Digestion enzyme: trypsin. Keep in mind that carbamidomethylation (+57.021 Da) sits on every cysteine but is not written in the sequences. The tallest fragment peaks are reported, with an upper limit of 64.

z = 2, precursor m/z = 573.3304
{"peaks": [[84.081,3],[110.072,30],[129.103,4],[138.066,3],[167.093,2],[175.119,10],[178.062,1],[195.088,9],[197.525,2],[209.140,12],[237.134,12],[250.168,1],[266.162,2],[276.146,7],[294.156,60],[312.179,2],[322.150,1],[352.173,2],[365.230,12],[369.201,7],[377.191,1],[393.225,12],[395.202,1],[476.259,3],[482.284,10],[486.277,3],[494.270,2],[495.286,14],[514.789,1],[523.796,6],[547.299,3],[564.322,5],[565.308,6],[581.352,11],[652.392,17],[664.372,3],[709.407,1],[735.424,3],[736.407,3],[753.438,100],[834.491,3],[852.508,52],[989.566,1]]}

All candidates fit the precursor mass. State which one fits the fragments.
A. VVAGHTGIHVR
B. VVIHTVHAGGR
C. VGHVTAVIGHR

C, namely VGHVTAVIGHR. Matched b and y ion counts: 6 for A, 3 for B and 18 for C.

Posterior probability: 99%
Fragment ions:
y7	753.438
b3	294.156
y8	852.508
immonium H	110.072
y6	652.392
y9^2+	495.286
b4	393.225
HV-CO internal	209.140
HV internal	237.134
a4	365.230
y5	581.352
y1	175.119
y4	482.284
GH internal	195.088
y3	369.201
b3-H2O	276.146
y10^2+	523.796
b6	565.308
parent-H2O^2+	564.322
a2	129.103
b9	834.491
y7-NH3	736.407
b6-H2O	547.299
b10^2+	486.277
b7	664.372
y7-H2O	735.424
b5-H2O	476.259
b5	494.270
a3	266.162
y3-NH3	352.173
GH-CO internal	167.093
y2	312.179
y9	989.566
GHVT internal	395.202
y10-H2O^2+	514.789